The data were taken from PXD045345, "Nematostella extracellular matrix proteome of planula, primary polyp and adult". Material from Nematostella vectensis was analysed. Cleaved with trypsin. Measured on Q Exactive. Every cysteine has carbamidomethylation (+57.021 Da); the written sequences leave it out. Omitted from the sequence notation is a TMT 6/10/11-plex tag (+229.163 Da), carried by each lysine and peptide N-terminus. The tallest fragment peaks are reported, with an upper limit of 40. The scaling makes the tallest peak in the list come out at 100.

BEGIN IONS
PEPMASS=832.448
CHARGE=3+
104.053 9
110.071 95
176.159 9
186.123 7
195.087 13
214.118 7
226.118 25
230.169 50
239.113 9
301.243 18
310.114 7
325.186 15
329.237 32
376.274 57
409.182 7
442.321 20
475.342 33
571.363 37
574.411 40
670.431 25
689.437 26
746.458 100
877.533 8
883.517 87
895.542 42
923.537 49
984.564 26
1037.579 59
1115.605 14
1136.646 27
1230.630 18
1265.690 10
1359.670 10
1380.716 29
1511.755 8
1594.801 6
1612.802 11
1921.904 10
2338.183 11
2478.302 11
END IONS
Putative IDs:
1. VIEVN(-nh3)GVNVEDMTHGDVVK	moderate
Observed mass: 2494.322 Da
Fragment matches: 104.05 -> Imm-M, 110.07 -> Imm-H, 186.12 -> internal-VN-CO, 195.09 -> internal-HG, 214.12 -> internal-VN, 230.17 -> whole tag, 239.11 -> internal-TH, 301.24 -> a1, 310.11 -> internal-HGD, 329.24 -> b1, 376.27 -> y1, 409.18 -> internal-HGDV, 442.32 -> b2, 475.34 -> y2, 571.36 -> b3, 574.41 -> y3, 670.43 -> b4, 689.44 -> y4, 746.46 -> y5, 883.52 -> y6, 895.54 -> a7, 923.54 -> b7, 984.56 -> y7, 1037.58 -> b8, 1115.61 -> y8, 1136.65 -> b9, 1230.63 -> y9, 1265.69 -> b10, 1359.67 -> y10, 1380.72 -> b11, 1511.76 -> b12, 1594.80 -> b13-H2O, 1612.80 -> b13, 1921.90 -> b16